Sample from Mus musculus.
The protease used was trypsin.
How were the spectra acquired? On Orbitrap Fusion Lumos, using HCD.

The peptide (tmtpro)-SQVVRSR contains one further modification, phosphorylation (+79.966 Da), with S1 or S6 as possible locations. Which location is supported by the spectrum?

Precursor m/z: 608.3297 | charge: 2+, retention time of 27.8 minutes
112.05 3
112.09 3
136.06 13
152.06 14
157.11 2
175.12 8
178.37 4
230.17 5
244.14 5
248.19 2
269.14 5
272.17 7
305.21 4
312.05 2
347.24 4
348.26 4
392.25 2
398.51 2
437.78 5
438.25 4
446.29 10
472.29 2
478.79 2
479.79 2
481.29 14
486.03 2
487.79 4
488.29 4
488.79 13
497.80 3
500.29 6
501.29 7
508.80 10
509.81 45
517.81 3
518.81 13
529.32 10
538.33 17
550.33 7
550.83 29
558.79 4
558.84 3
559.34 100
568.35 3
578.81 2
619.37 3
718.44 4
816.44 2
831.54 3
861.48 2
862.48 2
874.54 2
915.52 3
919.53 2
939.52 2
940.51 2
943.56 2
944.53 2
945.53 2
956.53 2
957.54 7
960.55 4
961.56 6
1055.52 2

site: S6 | peptide: (tmtpro)-SQVVRS(ph)R. Checked against b5++ at 437.78, b3+ at 619.37 and b4+ at 718.44: S6 fits, no fit for S1.

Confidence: confident
Peak annotations: precursor-H3PO4++ = 559.34; y1+ = 175.12; y2-H3PO4+ = 244.14; b5++ = 437.78; cleaved tag = 305.21; b4+ = 718.44; b3+ = 619.37; imm. R-NH3 = 112.09; b6-H3PO4++ = 472.29; b6-H3PO4+ = 943.56; y1-H2O+ = 157.11; b5+ = 874.54; b1+ = 392.25